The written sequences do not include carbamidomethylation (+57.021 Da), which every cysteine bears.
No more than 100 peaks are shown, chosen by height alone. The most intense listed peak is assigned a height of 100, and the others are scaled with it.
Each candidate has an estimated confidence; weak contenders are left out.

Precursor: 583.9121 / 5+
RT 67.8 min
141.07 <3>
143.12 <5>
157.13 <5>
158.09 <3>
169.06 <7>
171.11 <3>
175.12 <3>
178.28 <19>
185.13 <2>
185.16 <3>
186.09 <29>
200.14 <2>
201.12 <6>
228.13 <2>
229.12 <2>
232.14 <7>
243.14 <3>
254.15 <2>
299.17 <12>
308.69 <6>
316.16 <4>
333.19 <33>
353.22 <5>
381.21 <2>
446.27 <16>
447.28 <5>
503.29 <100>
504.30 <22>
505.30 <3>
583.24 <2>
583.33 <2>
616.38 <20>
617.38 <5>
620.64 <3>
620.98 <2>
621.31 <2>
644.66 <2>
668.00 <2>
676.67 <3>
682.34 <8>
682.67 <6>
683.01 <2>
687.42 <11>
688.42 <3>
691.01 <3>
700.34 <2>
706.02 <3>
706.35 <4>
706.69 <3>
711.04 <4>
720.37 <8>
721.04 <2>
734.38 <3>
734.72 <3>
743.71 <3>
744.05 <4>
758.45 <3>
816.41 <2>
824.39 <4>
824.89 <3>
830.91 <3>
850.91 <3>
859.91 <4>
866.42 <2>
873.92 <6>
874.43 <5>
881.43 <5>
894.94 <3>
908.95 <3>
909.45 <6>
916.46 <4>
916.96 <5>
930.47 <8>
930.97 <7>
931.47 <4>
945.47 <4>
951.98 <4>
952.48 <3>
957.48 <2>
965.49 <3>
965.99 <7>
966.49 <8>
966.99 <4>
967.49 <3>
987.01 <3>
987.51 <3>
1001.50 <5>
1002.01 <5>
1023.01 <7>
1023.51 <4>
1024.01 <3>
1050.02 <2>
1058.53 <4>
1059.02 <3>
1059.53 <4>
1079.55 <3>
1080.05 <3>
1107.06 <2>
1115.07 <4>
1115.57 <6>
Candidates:
* ANIVDQSHLHDSSQKGVIDLAALGITGR (confident, 99%)
Formula: C124H207N39O42
Calculated mass: 2914.5261 Da
Precursor error: -0.7 ppm
Cleavages seen: 15 of 27
From protein: Phosphoinositide 3-kinase regulatory subunit 4 (PIK3R4, Q99570)
Protein positions: 802-829
Observed mass: 2914.524 Da
Residues whose order the peaks leave open: A1-N2, V4-H10, D11-K15, G16-V17
Annotation: 143.12 int LG-CO; 157.13 int LA-CO; 158.09 a2; 169.06 b2-NH3; 171.11 int LG; 175.12 y1; 185.13 int LA; 186.09 b2; 200.14 int NI-CO; 201.12 int ID-CO; 228.13 int NI; 229.12 int ID; 232.14 y2; 243.14 y5-H2O++; 299.17 b3; 308.69 y6++; 316.16 y3-NH3; 333.19 y3; 381.21 b4-NH3; 446.27 y4; 447.28 y4 13C; 503.29 y5; 504.30 y5 13C; 505.30 y5 13C2; 616.38 y6; 617.38 y6 13C; 682.34 b19+++; 682.67 b19+++ 13C; 683.01 b19+++ 13C2; 687.42 y7; 688.42 y7 13C; 743.71 b21+++; 744.05 b21+++ 13C; 758.45 y8; 830.91 b15++; 850.91 b16-NH3++; 908.95 b17++; 965.49 b18++; 965.99 b18++ 13C; 966.49 b18++ 13C2; 966.99 b18++ 13C3; 1023.01 b19++; 1023.51 b19++ 13C; 1024.01 b19++ 13C2; 1079.55 b20++; 1080.05 b20++ 13C; 1115.07 b21++; 1115.57 b10

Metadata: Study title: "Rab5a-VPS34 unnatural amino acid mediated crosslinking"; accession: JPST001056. The analysed material came from Homo sapiens. Experimental condition: material: SDS-PAGE gel band of crosslinked product (~126 kDa); treatment: crosslinking with Rab5a(Q79L)-GTP carrying BrCO6K at position 84; crosslinking partner: VPS34 complex II. Digestion of the proteins employed trypsin. The instrument was Orbitrap Fusion Lumos.